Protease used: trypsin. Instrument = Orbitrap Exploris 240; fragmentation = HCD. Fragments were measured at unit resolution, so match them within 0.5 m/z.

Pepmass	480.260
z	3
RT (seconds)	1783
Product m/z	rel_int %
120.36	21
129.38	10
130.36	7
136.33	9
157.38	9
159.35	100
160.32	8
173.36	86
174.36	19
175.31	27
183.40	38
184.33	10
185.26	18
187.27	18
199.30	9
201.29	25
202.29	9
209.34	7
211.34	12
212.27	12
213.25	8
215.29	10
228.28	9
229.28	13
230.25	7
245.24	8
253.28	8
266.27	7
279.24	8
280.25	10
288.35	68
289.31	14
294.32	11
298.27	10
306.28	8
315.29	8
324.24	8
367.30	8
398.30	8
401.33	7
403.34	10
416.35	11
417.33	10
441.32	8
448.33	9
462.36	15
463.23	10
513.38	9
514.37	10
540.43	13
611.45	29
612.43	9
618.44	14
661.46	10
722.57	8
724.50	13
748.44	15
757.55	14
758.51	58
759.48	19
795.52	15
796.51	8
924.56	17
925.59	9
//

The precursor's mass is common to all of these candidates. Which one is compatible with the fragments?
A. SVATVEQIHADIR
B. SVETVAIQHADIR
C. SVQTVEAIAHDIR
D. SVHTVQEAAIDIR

The peptide is SVQTVEAIAHDIR (C).

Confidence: firm
Peak annotations:
159.35 a2
175.31 y1
187.27 b2
266.27 y7^3
288.35 y2
298.27 b3-NH3
306.28 y5^2
315.29 b3
398.30 y7^2 or b4-H2O
403.34 y3
416.35 b4
441.32 b9-H2O^2
540.43 y4
611.45 y5
612.43 y5 13C
724.50 y6
795.52 y7
796.51 y7 13C
924.56 y8
925.59 y8 13C